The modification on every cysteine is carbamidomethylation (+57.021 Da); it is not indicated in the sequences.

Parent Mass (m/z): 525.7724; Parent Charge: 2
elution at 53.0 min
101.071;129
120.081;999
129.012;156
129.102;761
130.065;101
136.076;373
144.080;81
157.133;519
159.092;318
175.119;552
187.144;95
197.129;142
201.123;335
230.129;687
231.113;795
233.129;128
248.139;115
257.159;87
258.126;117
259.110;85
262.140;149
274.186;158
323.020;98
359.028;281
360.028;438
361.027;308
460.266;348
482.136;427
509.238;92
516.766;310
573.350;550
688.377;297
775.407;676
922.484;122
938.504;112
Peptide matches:
- QFSDLWVR (confidence 99%)
Formula: C49H71N13O13; Monoisotopic mass: 1049.5294 Da; Precursor error: +0.8 ppm; Share of listed intensity explained: 44%; Bond coverage: 7 of 7; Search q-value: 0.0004; From protein: Metalloprotease TIKI1 (TRABD2A, Q86V40); Taxon: Homo sapiens; Measured neutral mass: 1049.530 Da; Order not shown by the fragments: none
Peaks accounted for: [(120.081, "Imm-F"), (775.407, "y6"), (175.119, "y1"), (573.350, "y4"), (460.266, "y3"), (159.092, "Imm-W"), (516.766, "prec-H2O^2+"), (688.377, "y5"), (274.186, "y2"), (101.071, "a1"), (922.484, "y7"), (258.126, "b2-H2O"), (248.139, "a2"), (257.159, "y2-NH3"), (259.110, "b2-NH3")]

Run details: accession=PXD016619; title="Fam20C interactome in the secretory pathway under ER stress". The sample derives from Homo sapiens. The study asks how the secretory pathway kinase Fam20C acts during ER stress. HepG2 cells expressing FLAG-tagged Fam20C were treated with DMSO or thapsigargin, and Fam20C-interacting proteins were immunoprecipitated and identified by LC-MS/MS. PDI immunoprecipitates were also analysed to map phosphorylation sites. Sample details: strain: HepG2; material: cells; genotype: FLAG-tagged Fam20C overexpression; extract: anti-FLAG immunoprecipitation, in-gel digest. Peptides were generated by digestion with trypsin. Acquired on Q Exactive with HCD.